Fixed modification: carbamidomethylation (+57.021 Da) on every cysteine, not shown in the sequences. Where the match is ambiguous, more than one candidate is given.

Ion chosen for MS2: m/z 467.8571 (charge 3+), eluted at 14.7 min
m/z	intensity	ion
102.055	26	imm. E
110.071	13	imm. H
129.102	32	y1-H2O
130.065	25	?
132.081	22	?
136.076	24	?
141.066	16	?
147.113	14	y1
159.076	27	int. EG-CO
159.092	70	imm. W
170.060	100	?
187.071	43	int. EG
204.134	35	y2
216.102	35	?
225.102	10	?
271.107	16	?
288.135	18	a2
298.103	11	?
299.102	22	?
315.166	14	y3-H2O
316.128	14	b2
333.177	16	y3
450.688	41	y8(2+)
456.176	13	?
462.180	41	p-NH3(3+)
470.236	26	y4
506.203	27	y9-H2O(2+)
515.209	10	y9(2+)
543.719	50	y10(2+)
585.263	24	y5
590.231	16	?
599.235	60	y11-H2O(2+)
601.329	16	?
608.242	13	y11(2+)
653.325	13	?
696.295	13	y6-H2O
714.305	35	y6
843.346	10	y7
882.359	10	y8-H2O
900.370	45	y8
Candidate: WEGEGEEDHEGK
Chance of being right: 0.99
Lower-ranked matches: none found
Formula: C58H80N16O25 | Theoretical neutral mass: 1400.5481 Da | Intensity explained: 68% | Bonds covered: 11 of 11 | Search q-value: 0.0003 | Cleavage: one end was not made by the enzyme | Order not fixed by the main ion series: none

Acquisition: Experimental condition: run type: standard; material: synthetic tryptic peptide pool. Spectra from Orbitrap Fusion ETD, fragmentation method HCD. Sample: chemically synthesised peptides.